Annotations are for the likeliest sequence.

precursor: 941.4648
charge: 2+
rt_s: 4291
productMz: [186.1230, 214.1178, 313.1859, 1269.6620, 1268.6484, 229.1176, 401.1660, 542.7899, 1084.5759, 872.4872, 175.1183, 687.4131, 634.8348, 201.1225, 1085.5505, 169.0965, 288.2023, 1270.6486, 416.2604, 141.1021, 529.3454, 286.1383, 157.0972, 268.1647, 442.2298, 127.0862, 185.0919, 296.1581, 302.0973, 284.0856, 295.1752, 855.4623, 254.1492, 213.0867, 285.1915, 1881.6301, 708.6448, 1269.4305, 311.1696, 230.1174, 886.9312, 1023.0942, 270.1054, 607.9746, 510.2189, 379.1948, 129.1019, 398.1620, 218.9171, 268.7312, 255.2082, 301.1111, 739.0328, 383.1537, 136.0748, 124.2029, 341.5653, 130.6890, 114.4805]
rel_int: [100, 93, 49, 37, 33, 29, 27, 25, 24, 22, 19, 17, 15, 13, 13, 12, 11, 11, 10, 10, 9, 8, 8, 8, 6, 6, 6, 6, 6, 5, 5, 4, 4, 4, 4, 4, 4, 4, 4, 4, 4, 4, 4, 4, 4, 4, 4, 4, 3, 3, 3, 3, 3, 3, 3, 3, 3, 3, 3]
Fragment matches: 175.1183 y1; 288.2023 y2; 416.2604 y3; 529.3454 y4; 687.4131 y6; 872.4872 y8; 1084.5759 y10; 542.7899 y10++; 1268.6484 y12; 634.8348 y12++; 214.1178 b2; 313.1859 b3; 442.2298 b4; 855.4623 y8-NH3; 295.1752 b3-H2O; 296.1581 b3-NH3; 186.1230 a2; 285.1915 a3; 157.0972 int(PS-CO); 185.0919 int(PS); 201.1225 int(VE-CO); 213.0867 int(DP); 229.1176 int(VE); 270.1054 int(GDP); 284.0856 int(EGD-H2O); 286.1383 int(VEG); 301.1111 int(DGQ); 302.0973 int(EGD); 401.1660 int(VEGD); 1269.6620 y12 isotope
ID: NVVEGDPSPDGQGTLQIR (almost certain, 99%)
Elemental formula: C78H128N24O30; Bond coverage: 11 of 17

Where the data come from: Cleaved with trypsin. The instrument in this experiment was Q Exactive; ions were fragmented by HCD.